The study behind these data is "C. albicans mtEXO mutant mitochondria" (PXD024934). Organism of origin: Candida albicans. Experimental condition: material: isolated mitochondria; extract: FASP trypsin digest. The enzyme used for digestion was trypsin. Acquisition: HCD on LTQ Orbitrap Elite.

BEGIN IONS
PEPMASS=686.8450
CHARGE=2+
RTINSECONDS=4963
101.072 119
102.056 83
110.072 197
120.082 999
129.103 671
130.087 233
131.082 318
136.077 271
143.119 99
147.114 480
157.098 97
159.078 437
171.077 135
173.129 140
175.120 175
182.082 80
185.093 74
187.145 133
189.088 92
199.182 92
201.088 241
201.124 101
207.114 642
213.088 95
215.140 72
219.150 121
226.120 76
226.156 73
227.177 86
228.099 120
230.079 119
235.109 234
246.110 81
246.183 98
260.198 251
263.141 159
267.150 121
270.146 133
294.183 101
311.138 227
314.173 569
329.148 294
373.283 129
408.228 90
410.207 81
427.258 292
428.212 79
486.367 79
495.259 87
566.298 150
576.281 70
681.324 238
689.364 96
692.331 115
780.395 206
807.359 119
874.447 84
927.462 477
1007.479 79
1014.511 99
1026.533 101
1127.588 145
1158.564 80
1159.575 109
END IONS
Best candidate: SASTVFVDASNFK
Assignment confidence: high, 99%
Elemental formula: C61H93N15O21; Calculated mass: 1371.6670 Da; Precursor mass error: +6.1 ppm; Bond coverage: 11 of 12; Order taken from the database: S1-A2
Fragment annotation: imm(F) = 120.08 | y1-H2O = 129.10 | y1 = 147.11 | y8 = 927.46 | b2 = 159.08 | a2 = 131.08 | b4-H2O = 329.15 | y6 = 681.32 | y1-NH3 = 130.09 | y7 = 780.40 | y5 = 566.30 | y10 = 1127.59 | b3-H2O = 228.10 | y9 = 1026.53 | y2 = 294.18 | y3 = 408.23 | y4 = 495.26 | b3 = 246.11 | b5-H2O = 428.21